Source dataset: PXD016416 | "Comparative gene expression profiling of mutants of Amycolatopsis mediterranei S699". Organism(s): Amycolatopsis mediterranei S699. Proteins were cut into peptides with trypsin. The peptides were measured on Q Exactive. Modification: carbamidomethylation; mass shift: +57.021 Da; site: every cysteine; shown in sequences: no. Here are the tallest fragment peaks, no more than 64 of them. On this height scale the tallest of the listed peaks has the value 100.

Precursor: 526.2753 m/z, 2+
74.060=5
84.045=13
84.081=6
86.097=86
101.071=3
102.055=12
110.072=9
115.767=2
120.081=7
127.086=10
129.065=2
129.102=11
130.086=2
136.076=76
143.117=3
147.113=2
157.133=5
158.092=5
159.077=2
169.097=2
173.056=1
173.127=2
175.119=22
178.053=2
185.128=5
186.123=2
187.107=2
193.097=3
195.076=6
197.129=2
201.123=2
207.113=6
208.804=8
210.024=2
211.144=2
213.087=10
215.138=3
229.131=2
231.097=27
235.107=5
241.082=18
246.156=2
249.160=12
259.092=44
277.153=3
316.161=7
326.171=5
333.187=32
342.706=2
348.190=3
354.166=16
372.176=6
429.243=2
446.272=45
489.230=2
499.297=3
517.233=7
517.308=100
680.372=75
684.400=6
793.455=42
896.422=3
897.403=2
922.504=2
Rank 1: EELYALSAR
Estimated probability: 0.99
Modified residues: none
Error: +1.4 ppm
Explained intensity: 85%
Protein: Bifunctional aldehyde dehydrogenase/enoyl-CoA hydratase (RAM_07940, A0A9R0U6Z7)
Order taken from the database: none
Annotated peaks: E-H2O immonium at 84.045 | L/I immonium at 86.097 | a1+ at 102.055 | Y immonium at 136.076 | internal AL-CO at 157.133 | y1-NH3+ at 158.092 | internal SA at 159.077 | internal LS-CO at 173.127 | y1+ at 175.119 | internal AL at 185.128 | internal LS at 201.123 | internal YA-CO at 207.113 | y2-NH3+ at 229.131 | a2+ at 231.097 | internal YA at 235.107 | b2-H2O+ at 241.082 | y2+ at 246.156 | internal LY-CO at 249.160 | b2+ at 259.092 | internal LY at 277.153 | y3-NH3+ at 316.161 | y3+ at 333.187 | internal LYA at 348.190 | b3-H2O+ at 354.166 | b3+ at 372.176 | y4-NH3+ at 429.243 | y4+ at 446.272 | y5-H2O+ at 499.297 | b4-H2O+ at 517.233 | y5+ at 517.308 | y6+ at 680.372 | y7+ at 793.455 | y8+ at 922.504